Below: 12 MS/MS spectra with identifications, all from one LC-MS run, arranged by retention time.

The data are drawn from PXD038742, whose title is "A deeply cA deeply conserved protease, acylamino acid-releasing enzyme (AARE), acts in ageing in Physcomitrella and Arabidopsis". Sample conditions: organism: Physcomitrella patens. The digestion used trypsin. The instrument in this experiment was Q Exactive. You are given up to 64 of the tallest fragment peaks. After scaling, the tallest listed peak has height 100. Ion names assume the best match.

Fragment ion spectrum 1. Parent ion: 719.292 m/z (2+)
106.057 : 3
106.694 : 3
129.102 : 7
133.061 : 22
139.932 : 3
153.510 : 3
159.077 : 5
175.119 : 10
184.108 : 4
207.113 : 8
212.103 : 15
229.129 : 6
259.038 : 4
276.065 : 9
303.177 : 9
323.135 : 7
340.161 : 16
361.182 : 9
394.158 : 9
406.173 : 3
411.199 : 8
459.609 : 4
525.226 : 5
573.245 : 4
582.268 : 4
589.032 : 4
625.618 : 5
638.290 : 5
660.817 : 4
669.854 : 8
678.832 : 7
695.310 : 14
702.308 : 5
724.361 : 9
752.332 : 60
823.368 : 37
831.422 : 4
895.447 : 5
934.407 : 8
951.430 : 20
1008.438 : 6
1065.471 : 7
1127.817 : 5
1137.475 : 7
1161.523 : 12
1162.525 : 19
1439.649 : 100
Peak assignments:
175.119 → y1
361.182 → y3
638.290 → y6
695.310 → y7
752.332 → y8
823.368 → y9
951.430 → y10
1065.471 → y11
1162.525 → y12
276.065 → b2
934.407 → y10-NH3
340.161 → int. PNQ
411.199 → int. PNQA
ID: DC[Carbamidomethyl]PNQAGGGGYGER
Confidence: firm
Alternative assignments: none close
Chemical formula: C56H84N20O23S | Monoisotopic mass: 1436.5739 Da | Bonds covered: 9 of 13 | Measured neutral mass: 1436.569 Da | Stretches of unproven order: D1-C2, G9-Y11, G12-E13

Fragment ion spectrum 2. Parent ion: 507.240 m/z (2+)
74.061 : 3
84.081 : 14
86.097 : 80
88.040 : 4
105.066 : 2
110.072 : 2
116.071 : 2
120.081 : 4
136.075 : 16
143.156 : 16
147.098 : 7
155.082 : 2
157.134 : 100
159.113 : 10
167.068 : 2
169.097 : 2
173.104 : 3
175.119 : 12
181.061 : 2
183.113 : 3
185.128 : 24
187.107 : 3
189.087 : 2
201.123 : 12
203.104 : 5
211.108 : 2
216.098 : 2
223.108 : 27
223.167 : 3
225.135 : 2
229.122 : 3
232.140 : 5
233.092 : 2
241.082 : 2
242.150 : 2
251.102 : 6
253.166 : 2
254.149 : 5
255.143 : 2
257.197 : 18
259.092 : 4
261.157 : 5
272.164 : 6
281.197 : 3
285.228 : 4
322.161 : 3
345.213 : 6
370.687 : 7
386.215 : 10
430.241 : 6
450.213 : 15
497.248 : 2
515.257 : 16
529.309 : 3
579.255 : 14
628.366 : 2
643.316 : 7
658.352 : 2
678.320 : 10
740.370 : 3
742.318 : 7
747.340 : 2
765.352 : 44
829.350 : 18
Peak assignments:
175.119 → y1
232.140 → y2
450.213 → y4
579.255 → y5
742.318 → y6
829.350 → y7
185.128 → b2
272.164 → b3
386.215 → y4-CH4SO
515.257 → y5-CH4SO
678.320 → y6-CH4SO
765.352 → y7-CH4SO
254.149 → b3-H2O
157.134 → a2
183.113 → int. IS-H2O
201.123 → int. IS
223.108 → int. SY-CO
233.092 → int. SY-H2O
251.102 → int. SY
86.097 → imm(L/I)
136.075 → imm(Y)
ID: AISYEAM[Oxidation]GR
Confidence: firm
Alternative assignments: none close
Chemical formula: C42H68N12O15S | Monoisotopic mass: 1012.4648 Da | Bonds covered: 6 of 8 | Measured neutral mass: 1012.465 Da | Stretches of unproven order: A1-I2, A6-M7

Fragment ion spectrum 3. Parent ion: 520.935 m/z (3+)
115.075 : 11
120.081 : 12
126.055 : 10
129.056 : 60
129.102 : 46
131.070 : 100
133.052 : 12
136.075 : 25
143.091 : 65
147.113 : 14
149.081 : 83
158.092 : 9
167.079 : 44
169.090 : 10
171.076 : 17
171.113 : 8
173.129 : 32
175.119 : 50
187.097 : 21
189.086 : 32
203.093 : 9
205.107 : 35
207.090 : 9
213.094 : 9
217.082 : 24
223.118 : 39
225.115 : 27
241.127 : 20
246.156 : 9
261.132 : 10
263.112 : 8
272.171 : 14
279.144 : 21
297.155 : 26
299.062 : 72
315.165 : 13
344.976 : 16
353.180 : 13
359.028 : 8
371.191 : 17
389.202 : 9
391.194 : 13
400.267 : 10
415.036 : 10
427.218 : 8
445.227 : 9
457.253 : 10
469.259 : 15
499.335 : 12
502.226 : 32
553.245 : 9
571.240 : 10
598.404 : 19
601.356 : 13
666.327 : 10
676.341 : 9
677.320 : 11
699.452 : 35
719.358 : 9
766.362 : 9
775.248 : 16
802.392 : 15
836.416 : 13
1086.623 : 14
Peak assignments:
175.119 → y1
272.171 → y2
400.267 → y3
499.335 → y4
598.404 → y5
699.452 → y6
1086.623 → y10
217.082 → b2
158.092 → y1-NH3
189.086 → a2
ID: SEEESSNVTVVKPR
Confidence: firm
Alternative assignments: none close
Chemical formula: C64H109N19O26 | Monoisotopic mass: 1559.7791 Da | Bonds covered: 8 of 13 | Measured neutral mass: 1559.783 Da | Stretches of unproven order: S1-E2, S5-V8

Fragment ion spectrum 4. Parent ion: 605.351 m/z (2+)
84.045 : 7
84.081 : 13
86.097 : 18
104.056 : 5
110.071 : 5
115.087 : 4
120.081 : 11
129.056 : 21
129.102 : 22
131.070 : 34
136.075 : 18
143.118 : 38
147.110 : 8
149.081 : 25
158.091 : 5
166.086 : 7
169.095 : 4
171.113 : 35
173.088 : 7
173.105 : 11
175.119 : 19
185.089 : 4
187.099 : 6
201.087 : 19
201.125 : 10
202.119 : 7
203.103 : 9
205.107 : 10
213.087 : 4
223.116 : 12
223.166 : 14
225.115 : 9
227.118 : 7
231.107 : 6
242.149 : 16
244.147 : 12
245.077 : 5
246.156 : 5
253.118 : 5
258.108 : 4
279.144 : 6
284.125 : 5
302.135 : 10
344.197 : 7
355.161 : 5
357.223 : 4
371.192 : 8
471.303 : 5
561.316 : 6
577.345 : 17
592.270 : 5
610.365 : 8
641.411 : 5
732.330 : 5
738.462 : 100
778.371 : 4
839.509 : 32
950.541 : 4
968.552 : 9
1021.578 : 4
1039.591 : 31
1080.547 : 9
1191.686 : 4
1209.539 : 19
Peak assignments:
471.303 → y4
641.411 → y6
738.462 → y7
839.509 → y8
968.552 → y9
1039.591 → y10
171.113 → b2
242.149 → b3
371.192 → b4
129.102 → y1-H2O
950.541 → y9-H2O
1021.578 → y10-H2O
561.316 → y11-NH3 2+
143.118 → a2
284.125 → int. AET-H2O
302.135 → int. AET
84.045 → imm(E-H2O)
84.081 → imm(K-NH3)
ID: AVAETPAVRAPK
Confidence: firm
Alternative assignments: none close
Chemical formula: C53H92N16O16 | Monoisotopic mass: 1208.6877 Da | Bonds covered: 6 of 11 | Measured neutral mass: 1208.687 Da | Stretches of unproven order: A1-V2, A7-V8, R9-K12

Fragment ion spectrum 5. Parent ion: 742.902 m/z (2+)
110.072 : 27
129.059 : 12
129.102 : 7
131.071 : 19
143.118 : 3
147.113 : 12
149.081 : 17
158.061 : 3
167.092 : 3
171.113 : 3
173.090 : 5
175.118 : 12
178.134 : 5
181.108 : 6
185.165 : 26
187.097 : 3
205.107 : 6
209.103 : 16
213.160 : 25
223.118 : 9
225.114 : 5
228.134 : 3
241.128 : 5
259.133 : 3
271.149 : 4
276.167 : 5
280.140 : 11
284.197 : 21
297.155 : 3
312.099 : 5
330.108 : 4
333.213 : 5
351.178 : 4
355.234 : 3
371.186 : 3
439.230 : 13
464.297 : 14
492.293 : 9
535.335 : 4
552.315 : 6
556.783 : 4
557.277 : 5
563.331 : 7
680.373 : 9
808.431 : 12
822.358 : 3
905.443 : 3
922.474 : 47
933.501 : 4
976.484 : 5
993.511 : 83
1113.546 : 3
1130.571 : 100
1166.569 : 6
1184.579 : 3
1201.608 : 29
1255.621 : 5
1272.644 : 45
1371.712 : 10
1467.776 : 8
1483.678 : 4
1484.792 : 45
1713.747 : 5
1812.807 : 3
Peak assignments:
175.118 → y1
276.167 → y2
439.230 → y3
552.315 → y4
680.373 → y5
808.431 → y6
922.474 → y7
993.511 → y8
1130.571 → y9
1201.608 → y10
1272.644 → y11
1371.712 → y12
213.160 → b2
284.197 → b3
355.234 → b4
492.293 → b5
563.331 → b6
905.443 → y7-NH3
976.484 → y8-NH3
1113.546 → y9-NH3
556.783 → y9-H2O 2+
557.277 → y9-NH3 2+
1184.579 → y10-NH3
1255.621 → y11-NH3
185.165 → a2
464.297 → a5
535.335 → a6
1484.792 → parent
143.118 → int. VA-CO
171.113 → int. VA
181.108 → int. AH-CO
209.103 → int. AH
280.140 → int. AAH
351.178 → int. AAHA
110.072 → imm(H)
ID: LVAAHANQQIYTR
Confidence: firm
Alternative assignments: none close
Chemical formula: C65H105N21O19 | Monoisotopic mass: 1483.7896 Da | Bonds covered: 12 of 12 | Measured neutral mass: 1483.789 Da | Stretches of unproven order: none

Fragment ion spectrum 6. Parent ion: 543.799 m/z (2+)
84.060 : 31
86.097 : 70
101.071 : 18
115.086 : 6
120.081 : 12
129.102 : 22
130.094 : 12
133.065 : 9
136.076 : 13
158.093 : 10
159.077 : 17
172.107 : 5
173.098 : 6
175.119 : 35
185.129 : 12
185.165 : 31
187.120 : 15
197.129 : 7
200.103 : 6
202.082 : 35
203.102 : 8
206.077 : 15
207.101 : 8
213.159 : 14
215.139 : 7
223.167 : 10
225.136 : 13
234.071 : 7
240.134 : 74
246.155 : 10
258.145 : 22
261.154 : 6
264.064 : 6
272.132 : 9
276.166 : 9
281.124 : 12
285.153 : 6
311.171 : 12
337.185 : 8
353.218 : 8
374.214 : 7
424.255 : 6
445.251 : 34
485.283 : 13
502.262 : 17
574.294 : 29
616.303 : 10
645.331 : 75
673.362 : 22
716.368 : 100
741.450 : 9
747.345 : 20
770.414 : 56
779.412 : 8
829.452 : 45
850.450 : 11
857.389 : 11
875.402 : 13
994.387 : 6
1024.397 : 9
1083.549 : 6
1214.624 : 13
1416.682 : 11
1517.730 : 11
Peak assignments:
175.119 → y1
246.155 → y2
374.214 → y3
445.251 → y4
574.294 → y5
645.331 → y6
716.368 → y7
829.452 → y8
159.077 → b2
258.145 → b3
158.093 → y1-NH3
240.134 → b3-H2O
353.218 → b4-H2O
424.255 → b5-H2O
172.107 → int. AQ-CO
185.129 → int. LA
185.165 → int. VL-CO
200.103 → int. AQ
213.159 → int. VL
86.097 → imm(L/I)
101.071 → imm(Q)
ID: ASVLAAEAQAR
Confidence: firm
Alternative assignments: none close
Chemical formula: C45H79N15O16 | Monoisotopic mass: 1085.5829 Da | Bonds covered: 9 of 10 | Measured neutral mass: 1085.583 Da | Stretches of unproven order: A1-S2

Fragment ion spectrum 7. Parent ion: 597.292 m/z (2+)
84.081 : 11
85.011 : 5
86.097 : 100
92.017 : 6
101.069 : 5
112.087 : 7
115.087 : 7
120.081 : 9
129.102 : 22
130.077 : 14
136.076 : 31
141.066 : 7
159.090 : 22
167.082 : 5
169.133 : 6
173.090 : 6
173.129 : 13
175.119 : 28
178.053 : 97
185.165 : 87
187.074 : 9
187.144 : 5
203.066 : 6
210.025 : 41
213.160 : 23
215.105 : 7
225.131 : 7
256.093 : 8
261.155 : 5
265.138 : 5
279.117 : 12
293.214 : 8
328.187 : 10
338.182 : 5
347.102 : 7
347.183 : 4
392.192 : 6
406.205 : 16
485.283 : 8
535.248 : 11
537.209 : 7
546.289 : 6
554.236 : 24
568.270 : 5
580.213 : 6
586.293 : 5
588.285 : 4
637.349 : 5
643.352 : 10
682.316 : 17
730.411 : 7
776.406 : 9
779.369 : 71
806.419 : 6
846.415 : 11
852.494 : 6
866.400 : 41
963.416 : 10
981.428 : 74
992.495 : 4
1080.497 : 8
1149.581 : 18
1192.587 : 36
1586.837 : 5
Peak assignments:
175.119 → y1
406.205 → y4
535.248 → y5
682.316 → y6
779.369 → y7
866.400 → y8
981.428 → y9
1080.497 → y10
213.160 → b2
328.187 → b3
963.416 → y9-H2O
185.165 → a2
588.285 → parent-H2O 2+
203.066 → int. DS
215.105 → int. VD
86.097 → imm(L/I)
112.087 → imm(R-NH3)
120.081 → imm(F)
ID: IVDSPFESSGR
Confidence: firm
Alternative assignments: none close
Chemical formula: C51H80N14O19 | Monoisotopic mass: 1192.5724 Da | Bonds covered: 8 of 10 | Measured neutral mass: 1192.569 Da | Stretches of unproven order: S8-G10

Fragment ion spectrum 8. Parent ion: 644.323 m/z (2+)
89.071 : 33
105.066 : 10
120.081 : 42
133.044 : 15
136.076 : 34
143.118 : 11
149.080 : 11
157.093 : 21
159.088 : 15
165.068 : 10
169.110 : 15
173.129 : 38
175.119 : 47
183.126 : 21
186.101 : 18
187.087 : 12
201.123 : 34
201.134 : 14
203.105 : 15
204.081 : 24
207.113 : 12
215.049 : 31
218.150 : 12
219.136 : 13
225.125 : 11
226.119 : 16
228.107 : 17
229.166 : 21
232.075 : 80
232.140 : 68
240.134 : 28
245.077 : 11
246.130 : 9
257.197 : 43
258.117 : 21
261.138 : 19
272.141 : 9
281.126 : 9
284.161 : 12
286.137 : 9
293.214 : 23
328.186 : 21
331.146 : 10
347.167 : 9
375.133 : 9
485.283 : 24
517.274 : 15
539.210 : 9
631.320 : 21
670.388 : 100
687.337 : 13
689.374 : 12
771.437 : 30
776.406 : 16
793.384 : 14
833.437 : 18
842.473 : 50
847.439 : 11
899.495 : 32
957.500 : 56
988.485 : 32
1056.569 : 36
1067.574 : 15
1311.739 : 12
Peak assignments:
175.119 → y1
232.140 → y2
347.167 → y3
670.388 → y6
771.437 → y7
842.473 → y8
957.500 → y9
1056.569 → y10
232.075 → b2
331.146 → b3
204.081 → a2
286.137 → int. VDA
375.133 → int. C[Carbamidomethyl]VD
133.044 → imm(C(cam))
ID: AC[Carbamidomethyl]VDATPIIDGR
Confidence: firm
Alternative assignments: none close
Chemical formula: C53H90N16O19S | Monoisotopic mass: 1286.6289 Da | Bonds covered: 8 of 11 | Measured neutral mass: 1286.631 Da | Stretches of unproven order: A1-C2, P7-I9

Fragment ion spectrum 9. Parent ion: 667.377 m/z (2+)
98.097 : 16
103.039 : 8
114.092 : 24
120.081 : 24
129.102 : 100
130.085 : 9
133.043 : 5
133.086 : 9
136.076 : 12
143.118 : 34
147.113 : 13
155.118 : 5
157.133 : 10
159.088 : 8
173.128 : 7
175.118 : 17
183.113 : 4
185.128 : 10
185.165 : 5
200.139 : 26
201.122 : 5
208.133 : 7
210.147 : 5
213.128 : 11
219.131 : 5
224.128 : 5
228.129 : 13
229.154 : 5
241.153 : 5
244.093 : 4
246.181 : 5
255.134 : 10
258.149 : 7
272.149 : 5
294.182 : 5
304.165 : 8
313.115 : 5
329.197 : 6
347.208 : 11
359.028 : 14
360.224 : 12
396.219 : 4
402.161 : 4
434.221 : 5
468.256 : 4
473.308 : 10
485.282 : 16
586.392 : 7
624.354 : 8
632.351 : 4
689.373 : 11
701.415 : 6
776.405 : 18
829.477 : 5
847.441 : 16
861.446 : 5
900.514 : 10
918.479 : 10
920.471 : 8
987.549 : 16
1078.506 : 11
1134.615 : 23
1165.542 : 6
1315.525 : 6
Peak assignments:
147.113 → y1
246.181 → y2
360.224 → y3
473.308 → y4
586.392 → y5
701.415 → y6
829.477 → y7
900.514 → y8
987.549 → y9
1134.615 → y10
200.139 → b2
347.208 → b3
861.446 → b8
129.102 → y1-H2O
130.085 → y1-NH3
229.154 → y2-NH3
183.113 → b2-NH3
329.197 → b3-H2O
402.161 → int. SAQD
120.081 → imm(F)
ID: AKFSAQDIINVK
Confidence: firm
Alternative assignments: none close
Chemical formula: C60H100N16O18 | Monoisotopic mass: 1332.7402 Da | Bonds covered: 10 of 11 | Measured neutral mass: 1332.739 Da | Stretches of unproven order: A1-K2

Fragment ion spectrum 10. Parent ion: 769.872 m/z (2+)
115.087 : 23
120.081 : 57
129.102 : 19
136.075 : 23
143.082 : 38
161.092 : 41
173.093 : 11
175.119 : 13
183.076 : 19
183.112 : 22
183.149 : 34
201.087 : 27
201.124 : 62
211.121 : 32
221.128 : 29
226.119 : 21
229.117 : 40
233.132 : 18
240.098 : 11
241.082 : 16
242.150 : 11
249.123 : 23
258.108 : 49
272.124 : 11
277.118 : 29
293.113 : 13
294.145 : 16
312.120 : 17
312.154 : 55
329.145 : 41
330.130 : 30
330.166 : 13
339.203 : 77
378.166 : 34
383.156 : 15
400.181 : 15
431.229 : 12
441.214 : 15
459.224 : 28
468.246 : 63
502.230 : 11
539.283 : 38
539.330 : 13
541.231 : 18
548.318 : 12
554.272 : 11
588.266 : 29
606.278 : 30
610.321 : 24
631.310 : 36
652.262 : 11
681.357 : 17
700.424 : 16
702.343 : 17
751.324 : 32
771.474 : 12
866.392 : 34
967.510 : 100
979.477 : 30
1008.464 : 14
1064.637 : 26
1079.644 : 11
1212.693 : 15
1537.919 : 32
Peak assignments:
161.092 → y2
229.117 → b2
330.166 → b3
606.278 → b5
866.392 → b7
979.477 → b8
143.082 → y2-H2O
312.154 → b3-H2O
459.224 → b4-H2O
588.266 → b5-H2O
751.324 → b6-H2O
201.124 → a2
272.124 → int. EAA
329.145 → int. QEA
339.203 → int. PIQ
378.166 → int. TFE
400.181 → int. QEAA
468.246 → int. PIQE
539.283 → int. PIQEA
541.231 → int. TFEY
610.321 → int. PIQEAA
120.081 → imm(F)
136.075 → imm(Y)
ID: EVTFEYPIQEAAAA
Confidence: good
Alternative assignments: none close
Chemical formula: C70H103N15O24 | Monoisotopic mass: 1537.7300 Da | Bonds covered: 6 of 13 | Measured neutral mass: 1537.729 Da | Stretches of unproven order: E1-V2, F4-E5, Y6-P7, Q9-A12

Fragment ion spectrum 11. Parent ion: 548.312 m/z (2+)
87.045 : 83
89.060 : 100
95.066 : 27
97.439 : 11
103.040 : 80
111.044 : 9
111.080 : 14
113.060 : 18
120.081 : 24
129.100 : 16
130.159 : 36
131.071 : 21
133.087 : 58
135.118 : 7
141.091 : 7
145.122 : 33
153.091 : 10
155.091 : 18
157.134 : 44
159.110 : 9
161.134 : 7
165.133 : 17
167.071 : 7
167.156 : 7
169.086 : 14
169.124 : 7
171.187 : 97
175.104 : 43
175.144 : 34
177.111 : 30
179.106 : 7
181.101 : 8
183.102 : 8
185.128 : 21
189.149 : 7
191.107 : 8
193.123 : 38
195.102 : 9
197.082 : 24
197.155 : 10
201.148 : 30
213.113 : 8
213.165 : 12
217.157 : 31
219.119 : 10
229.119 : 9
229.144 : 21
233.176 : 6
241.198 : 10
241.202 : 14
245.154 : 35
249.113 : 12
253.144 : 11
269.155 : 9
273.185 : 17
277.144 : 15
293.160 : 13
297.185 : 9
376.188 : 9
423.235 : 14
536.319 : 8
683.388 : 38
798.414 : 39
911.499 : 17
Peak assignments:
423.235 → y3
536.319 → y4
683.388 → y5
798.414 → y6
911.499 → y7
185.128 → b2
157.134 → a2
120.081 → imm(F)
ID: ALIDFIFTR
Confidence: good
Alternative assignments: none close
Chemical formula: C53H82N12O13 | Monoisotopic mass: 1094.6124 Da | Bonds covered: 5 of 8 | Measured neutral mass: 1094.609 Da | Stretches of unproven order: A1-L2, F7-R9

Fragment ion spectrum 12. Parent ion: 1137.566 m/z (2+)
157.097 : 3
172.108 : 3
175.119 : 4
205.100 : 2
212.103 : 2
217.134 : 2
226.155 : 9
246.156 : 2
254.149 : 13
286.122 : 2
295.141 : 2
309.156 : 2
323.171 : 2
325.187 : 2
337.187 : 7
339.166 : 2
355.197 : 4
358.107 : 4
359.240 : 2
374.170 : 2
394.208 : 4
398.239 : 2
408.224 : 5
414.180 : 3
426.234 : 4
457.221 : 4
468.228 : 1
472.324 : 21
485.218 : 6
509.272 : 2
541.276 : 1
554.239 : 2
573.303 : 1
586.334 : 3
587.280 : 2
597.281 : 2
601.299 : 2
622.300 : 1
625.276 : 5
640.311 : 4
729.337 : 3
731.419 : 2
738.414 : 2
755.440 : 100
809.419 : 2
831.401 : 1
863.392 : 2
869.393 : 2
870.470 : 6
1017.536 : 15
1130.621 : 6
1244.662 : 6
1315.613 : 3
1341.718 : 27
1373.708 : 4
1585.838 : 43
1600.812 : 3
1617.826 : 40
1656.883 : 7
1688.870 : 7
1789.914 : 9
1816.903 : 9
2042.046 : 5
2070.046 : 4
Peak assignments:
175.119 → y1
246.156 → y2
359.240 → y3
472.324 → y4
755.440 → y7
870.470 → y8
1017.536 → y9
1130.621 → y10
1244.662 → y11
1341.718 → y12
1585.838 → y14
1656.883 → y15
1816.903 → y16
2070.046 → y19
738.414 → y7-NH3
295.141 → b4-CH4SO
394.208 → b5-CH4SO
554.239 → b6-CH4SO
625.276 → b7-CH4SO
869.393 → b9-CH4SO
157.097 → int. GV
212.103 → int. PN
254.149 → int. PGV
325.187 → int. PNI
414.180 → int. PGVC[Carbamidomethyl]
485.218 → int. PGVC[Carbamidomethyl]A
587.280 → int. PNIFD
ID: GM[Oxidation]PGVC[Carbamidomethyl]APFPNIFDPADLLAR
Confidence: good
Alternative assignments: none close
Chemical formula: C102H156N26O29S2 | Monoisotopic mass: 2273.0973 Da | Bonds covered: 14 of 20 | Measured neutral mass: 2273.117 Da | Stretches of unproven order: G1-M2, P3-V5, P8-F9, P15-D17